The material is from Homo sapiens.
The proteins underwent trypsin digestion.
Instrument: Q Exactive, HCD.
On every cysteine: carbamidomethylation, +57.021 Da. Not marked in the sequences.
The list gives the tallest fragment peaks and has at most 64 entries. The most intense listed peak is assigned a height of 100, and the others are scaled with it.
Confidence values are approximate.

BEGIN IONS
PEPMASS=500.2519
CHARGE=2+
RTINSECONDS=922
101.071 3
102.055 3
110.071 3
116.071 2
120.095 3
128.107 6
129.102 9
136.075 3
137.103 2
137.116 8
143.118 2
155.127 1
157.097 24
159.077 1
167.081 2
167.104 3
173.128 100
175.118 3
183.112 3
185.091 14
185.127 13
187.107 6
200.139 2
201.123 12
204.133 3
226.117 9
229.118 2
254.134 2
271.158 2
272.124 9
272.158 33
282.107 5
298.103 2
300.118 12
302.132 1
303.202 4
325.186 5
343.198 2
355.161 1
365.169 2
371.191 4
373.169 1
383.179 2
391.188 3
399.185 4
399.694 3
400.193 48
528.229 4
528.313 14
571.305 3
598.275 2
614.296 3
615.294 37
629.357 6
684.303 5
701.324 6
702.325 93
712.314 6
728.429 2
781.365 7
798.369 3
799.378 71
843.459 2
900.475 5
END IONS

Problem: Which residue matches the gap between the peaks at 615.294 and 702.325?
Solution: The distance between the peaks is 87.031, which fits the residue mass of serine (S), 87.032.

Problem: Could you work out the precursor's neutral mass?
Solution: 998.489 Da, i.e. (m/z − 1.00728) × 2.

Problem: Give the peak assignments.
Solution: y(1)+ (185.127), y(2)+ (272.158), y(5)+ (615.294), y(6)+ (702.325), y(7)+ (799.378), y(7)++ (400.193), b(2)+ (201.123), y(7)-H2O+ (781.365), y(7)-H2O++ (391.188), b(2)-H2O+ (183.112), a(2)+ (173.128), int(PS-CO) (157.097), int(PS-H2O) (167.081), int(PS) (185.091), int(VE) (229.118), int(PSD-H2O) (282.107), int(PSD) (300.118), int(SDV) (302.132), int(PSDV) (399.185), int(PSDVE) (528.229), imm(E) (102.055)

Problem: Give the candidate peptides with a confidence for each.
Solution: SLPSDVESR[Label:13C(6)15N(4)] 99%

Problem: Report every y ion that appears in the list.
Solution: y1, y2, y5, y6 and y7.

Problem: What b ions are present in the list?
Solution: b2.

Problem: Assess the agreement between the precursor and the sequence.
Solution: Error in ppm: -1.6 (calculated m/z 500.2527).

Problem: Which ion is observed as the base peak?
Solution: At m/z 173.128: a(2)+, corresponding to the first 2 residues (SL), charge 1+, minus CO.